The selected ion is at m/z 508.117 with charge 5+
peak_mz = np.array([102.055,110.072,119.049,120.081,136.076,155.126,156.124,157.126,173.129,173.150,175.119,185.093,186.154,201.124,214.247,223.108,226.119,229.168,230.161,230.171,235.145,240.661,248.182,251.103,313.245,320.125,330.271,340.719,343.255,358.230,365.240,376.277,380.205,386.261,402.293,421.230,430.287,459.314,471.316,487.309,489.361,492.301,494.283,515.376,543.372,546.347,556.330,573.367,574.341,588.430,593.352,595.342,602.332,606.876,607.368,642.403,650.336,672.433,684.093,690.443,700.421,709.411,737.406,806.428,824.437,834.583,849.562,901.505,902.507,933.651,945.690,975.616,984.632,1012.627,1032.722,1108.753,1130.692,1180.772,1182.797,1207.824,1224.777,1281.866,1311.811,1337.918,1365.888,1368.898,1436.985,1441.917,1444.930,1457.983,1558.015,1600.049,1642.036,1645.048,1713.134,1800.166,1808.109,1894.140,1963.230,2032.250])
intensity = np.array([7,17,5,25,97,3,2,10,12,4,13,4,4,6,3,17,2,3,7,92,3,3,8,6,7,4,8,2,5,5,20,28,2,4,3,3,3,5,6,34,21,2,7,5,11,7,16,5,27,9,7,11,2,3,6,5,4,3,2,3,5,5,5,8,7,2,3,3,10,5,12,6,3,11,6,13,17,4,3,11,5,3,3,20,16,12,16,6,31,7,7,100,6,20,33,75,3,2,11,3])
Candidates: {"[TMT6plex]-K[TMT6plex]ESYSIYVYK[TMT6plex]VLK[TMT6plex]": 0.99}
Mods: a TMT 6/10/11-plex tag on the N-terminus, a TMT 6/10/11-plex tag on K1, a TMT 6/10/11-plex tag on K10 and a TMT 6/10/11-plex tag on K13; Calculated monoisotopic mass: 2535.5488 Da; Matched intensity: 25%; Observed mass: 2535.549 Da; Residues the ladder does not order: K1-Y7
Explained peaks:
102.055: immonium E
136.076: immonium Y
230.171: cleaved tag
376.277: y1
489.361: y2
588.430: y3
945.690: y4
1108.753: y5
1207.824: y6

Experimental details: Sample: Homo sapiens. Sample details: strain: iPSC line with NKX2-1 GFP and SFTPC tdTomato reporters; material: iPSC-derived alveolar epithelial type 2 cells; genotype: doxycycline-inducible KRAS G12D in AAVS1; extract: whole proteome; tmt mix: doxycycline vs vehicle. Digestion: trypsin. Recorded on Q Exactive HF-X. Where isotope peaks gave a fragment's charge, it was converted to its singly charged m/z.